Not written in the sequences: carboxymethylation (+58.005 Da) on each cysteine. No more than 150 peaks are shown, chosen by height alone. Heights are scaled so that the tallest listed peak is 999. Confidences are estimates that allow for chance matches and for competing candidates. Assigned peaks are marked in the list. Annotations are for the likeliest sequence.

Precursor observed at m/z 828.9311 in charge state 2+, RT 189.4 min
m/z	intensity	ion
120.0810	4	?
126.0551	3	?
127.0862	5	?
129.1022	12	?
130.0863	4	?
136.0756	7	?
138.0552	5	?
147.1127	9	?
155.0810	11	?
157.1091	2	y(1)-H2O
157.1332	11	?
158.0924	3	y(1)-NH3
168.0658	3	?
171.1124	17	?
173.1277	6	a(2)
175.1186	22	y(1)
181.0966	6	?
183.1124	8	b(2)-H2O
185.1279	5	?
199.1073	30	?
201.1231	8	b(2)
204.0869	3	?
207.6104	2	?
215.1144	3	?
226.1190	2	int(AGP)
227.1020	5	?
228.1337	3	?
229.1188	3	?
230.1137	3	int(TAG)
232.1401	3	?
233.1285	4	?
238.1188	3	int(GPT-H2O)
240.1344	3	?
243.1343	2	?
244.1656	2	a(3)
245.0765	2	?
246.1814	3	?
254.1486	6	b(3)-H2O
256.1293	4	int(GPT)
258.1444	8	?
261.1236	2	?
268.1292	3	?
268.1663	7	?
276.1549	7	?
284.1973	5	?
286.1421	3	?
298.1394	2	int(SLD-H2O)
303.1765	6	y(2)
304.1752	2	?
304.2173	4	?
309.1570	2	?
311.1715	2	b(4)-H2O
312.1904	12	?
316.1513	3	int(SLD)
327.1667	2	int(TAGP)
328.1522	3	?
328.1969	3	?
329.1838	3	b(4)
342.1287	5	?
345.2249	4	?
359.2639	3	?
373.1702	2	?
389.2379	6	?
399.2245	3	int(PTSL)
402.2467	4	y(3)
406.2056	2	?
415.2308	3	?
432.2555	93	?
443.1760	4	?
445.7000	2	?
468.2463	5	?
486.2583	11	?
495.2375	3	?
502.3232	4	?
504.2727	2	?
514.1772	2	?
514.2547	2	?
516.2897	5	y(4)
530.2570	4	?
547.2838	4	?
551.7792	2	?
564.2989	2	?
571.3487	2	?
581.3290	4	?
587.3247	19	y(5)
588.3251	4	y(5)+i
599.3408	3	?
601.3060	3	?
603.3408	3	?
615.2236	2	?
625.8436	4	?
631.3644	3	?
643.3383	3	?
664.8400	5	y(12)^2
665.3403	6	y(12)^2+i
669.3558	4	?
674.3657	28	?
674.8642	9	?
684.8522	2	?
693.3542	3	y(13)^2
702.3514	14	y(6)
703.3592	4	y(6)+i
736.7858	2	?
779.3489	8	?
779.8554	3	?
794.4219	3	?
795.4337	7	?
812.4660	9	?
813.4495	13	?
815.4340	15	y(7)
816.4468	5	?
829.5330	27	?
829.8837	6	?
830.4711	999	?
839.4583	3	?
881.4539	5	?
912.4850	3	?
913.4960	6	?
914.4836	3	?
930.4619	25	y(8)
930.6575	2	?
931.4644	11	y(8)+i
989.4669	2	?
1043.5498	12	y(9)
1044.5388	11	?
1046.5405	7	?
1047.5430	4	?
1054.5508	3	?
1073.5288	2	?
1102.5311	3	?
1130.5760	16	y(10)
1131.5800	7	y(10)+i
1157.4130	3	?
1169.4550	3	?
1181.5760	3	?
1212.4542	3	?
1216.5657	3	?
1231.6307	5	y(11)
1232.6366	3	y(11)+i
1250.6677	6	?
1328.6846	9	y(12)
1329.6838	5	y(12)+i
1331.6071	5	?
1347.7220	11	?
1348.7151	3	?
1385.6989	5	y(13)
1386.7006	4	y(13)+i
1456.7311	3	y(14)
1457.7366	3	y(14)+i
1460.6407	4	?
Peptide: VTAGPTSLDLDANVQR
Estimated probability: 99%
Close rivals: none found
Theoretical neutral mass: 1655.8479 Da; Precursor error: -0.1 ppm; Explained intensity: 14%; Bond coverage: 14 of 15; Protein: Serine/threonine-protein kinase MRCK alpha (CDC42BPA, F7G3D2); Position in protein: 418-433; Species: Callithrix jacchus; Observed mass: 1655.848 Da; Stretches of unproven order: V1-T2
Probably mixed in: TPEDGDYSYEIIEK, 2+, precursor 829.88. Ions: y(1) 147.1127, b(2) 199.1073, y(2) 276.1549, b(3) 328.1522, y(3) 389.2379, b(4) 443.1760, y(4) 502.3232, b(6) 615.2236, y(5) 631.3644, y(7) 881.4539, y(10) 1216.5657, y(12) 1460.6407

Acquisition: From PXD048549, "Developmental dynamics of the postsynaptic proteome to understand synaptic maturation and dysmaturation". The study covers Callithrix jacchus and Mus musculus. Sample conditions: health: normal; time: adult; extract: postsynaptic density fraction. Protease for the digest: trypsin. Tandem mass spectra were obtained on Q Exactive HF-X by means of HCD fragmentation.